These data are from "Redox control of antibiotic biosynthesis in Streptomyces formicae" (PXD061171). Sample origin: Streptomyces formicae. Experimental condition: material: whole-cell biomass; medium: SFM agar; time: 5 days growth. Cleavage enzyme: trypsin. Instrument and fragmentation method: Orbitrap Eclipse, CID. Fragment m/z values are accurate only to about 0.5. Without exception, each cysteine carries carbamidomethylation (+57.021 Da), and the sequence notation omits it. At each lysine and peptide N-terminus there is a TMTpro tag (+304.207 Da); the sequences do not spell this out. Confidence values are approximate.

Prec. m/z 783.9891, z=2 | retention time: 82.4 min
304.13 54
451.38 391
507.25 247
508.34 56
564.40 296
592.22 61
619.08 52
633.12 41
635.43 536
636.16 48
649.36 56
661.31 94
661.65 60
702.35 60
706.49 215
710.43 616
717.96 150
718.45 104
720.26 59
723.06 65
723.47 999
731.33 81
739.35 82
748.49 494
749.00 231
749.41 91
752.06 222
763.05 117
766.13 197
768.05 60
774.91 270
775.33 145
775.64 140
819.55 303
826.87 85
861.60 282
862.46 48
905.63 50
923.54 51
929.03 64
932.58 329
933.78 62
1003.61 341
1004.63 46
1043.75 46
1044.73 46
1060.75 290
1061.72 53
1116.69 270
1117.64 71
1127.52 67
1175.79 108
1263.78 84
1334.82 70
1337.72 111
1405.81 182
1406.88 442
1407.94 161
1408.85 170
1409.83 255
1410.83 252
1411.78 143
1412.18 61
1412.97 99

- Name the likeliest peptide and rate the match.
  SDQILAALK - secure, 99%

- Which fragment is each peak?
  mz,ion
451.38,y1
507.25,b2
508.34,b2 M+1
564.40,y2
635.43,y3
706.49,y4
731.33,b4-NH3
748.49,b4
774.91,parent-H2O(2+)
819.55,y5
861.60,b5
862.46,b5 M+1
932.58,y6 or b6
1003.61,b7
1004.63,b7 M+1
1043.75,y7-NH3
1060.75,y7
1061.72,y7 M+1
1116.69,b8
1117.64,b8 M+1
1175.79,y8

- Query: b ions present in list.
  b2, b4, b5, b7 and b8.

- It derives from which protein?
  Uncharacterized protein (KY5_6905, A0A291QKD7), residues 118 to 126.